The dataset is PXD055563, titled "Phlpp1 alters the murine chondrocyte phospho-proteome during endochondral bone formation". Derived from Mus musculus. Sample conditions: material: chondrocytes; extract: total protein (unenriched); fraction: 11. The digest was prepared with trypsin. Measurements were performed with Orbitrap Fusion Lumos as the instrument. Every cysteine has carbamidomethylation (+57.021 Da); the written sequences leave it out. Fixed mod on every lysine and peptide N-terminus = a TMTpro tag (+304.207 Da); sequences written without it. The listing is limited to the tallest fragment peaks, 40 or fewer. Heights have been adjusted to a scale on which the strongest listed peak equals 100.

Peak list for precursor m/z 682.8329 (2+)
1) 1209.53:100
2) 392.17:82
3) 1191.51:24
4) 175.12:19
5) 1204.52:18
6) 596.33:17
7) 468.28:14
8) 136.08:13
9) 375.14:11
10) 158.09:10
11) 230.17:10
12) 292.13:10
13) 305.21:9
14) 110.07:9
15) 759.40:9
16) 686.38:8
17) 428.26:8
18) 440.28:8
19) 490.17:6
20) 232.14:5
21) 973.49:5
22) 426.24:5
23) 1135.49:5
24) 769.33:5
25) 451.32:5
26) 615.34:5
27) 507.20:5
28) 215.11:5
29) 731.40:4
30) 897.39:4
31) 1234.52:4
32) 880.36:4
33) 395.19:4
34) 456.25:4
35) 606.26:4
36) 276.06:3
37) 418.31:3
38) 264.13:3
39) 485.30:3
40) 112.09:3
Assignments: y1 175.12; y2 232.14; y3 392.17; y4 507.20; y5 606.26; y6 769.33; y7 897.39; b1 468.28; b2 596.33; b3 759.40; b5 973.49; y1-NH3 158.09; y2-NH3 215.11; y3-NH3 375.14; y4-NH3 490.17; y7-NH3 880.36; a1 440.28; a3 731.40; internal QY-CO 264.13; internal DC 276.06; internal QY 292.13; imm. R-NH3 112.09; imm. Y 136.08; whole tag 305.21
ID: YQYVDCGR
Chance of being right: 99%
Modified residues: only the fixed ones
Elemental formula: C53[13C]7H90N14[15N]2O18S
Calculated monoisotopic mass: 1363.6515 Da
Mass error: -0.2 ppm
Explained intensity: 55%
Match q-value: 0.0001
Protein: Transmembrane protein 106B (Tmem106b, Q80X71)
Position in protein: 249-256
Protein's organism: Mus musculus
Measured neutral mass: 1363.651 Da
Stretches of unproven order: none